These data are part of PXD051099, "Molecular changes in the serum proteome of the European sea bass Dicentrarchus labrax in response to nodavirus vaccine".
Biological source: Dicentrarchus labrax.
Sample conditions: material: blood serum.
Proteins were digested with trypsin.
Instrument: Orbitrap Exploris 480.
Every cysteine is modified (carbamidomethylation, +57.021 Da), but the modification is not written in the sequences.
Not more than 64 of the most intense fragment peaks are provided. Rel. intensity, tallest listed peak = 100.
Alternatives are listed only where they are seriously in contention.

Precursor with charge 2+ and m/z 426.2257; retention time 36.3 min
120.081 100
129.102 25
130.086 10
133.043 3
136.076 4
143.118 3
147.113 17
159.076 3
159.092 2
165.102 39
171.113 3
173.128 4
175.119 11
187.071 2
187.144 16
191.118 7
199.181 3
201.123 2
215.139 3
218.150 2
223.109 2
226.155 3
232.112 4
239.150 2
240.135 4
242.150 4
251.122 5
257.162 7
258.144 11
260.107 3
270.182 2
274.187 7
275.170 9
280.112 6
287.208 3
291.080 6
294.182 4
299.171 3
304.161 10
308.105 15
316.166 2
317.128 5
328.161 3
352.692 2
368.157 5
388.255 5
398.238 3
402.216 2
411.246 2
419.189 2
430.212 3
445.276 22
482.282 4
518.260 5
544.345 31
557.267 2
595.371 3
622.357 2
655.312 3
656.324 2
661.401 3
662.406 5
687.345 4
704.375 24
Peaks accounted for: 147.113 (y1); 275.170 (y2); 388.255 (y3); 445.276 (y4); 544.345 (y5); 704.375 (y6); 352.692 (y6(2+)); 308.105 (b2); 129.102 (y1-H2O); 130.086 (y1-NH3); 257.162 (y2-H2O); 258.144 (y2-NH3); 687.345 (y6-NH3); 280.112 (a2); 143.118 (int GL-CO); 171.113 (int GL); 232.112 (int CV-CO); 242.150 (int LQ); 260.107 (int CV); 270.182 (int VGL); 299.171 (int GLQ); 317.128 (int CVG); 398.238 (int VGLQ); 430.212 (int CVGL); 120.081 (immonium F); 133.043 (immonium C(cam))
Best candidate: FCVGLQK
Match confidence: secure, 99%
Not ruled out: -
Modified residues: only the fixed ones
Chemical formula: C38H62N10O10S
Cleavages seen: 6 of 6
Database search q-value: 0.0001
Measured neutral mass: 850.437 Da